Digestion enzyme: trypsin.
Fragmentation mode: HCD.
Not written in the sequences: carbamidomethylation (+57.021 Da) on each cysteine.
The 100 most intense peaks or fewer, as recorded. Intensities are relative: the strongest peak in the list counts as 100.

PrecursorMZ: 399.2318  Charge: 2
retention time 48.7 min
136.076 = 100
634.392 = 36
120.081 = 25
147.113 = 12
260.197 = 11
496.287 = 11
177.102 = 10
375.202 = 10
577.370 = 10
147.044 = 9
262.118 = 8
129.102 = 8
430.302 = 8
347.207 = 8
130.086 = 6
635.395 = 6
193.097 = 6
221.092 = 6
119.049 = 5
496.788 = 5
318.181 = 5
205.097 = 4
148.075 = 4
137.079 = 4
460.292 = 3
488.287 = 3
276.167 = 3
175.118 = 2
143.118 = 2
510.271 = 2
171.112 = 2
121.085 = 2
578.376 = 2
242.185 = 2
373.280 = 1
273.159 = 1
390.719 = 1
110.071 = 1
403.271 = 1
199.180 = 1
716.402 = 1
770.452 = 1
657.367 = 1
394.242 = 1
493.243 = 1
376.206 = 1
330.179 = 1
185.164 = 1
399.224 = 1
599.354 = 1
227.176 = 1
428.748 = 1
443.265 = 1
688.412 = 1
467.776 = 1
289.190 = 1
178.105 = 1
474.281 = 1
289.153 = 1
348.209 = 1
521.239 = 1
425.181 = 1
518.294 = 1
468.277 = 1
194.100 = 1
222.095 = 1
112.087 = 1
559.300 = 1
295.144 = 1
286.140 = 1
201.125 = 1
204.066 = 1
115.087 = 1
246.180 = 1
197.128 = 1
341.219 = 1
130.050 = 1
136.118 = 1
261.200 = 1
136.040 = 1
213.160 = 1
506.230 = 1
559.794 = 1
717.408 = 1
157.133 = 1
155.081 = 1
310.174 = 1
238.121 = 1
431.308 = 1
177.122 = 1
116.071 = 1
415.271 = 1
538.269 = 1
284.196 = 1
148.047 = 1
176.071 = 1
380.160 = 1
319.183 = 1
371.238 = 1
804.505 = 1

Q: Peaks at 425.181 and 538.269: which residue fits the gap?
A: The gap comes to 113.088. The residue that fits is leucine or isoleucine (L/I), residue mass 113.084.

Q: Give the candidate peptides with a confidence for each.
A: YGFGLIK
Estimated confidence: confident

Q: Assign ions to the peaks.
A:
mz,ion
147.113,y1
260.197,y2
373.280,y3
430.302,y4
577.370,y5
289.190,y5²⁺
634.392,y6
221.092,b2
425.181,b4
538.269,b5
129.102,y1-H2O
130.086,y1-NH3
242.185,y2-H2O
193.097,a2
510.271,a5
390.719,precursor-NH3²⁺
143.118,internal GL-CO
171.112,internal GL
177.102,internal GF-CO
199.180,internal LI-CO
205.097,internal GF
227.176,internal LI
262.118,internal GFG
284.196,internal GLI
318.181,internal FGL
375.202,internal GFGL
120.081,imm F
136.076,imm Y
121.085,imm F 13C
137.079,imm Y 13C
178.105,internal GF-CO 13C
194.100,a2 13C
222.095,b2 13C
261.200,y2 13C
319.183,internal FGL 13C
376.206,internal GFGL 13C
431.308,y4 13C
578.376,y5 13C
635.395,y6 13C

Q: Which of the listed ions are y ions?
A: y1, y2, y3, y4, y5 and y6.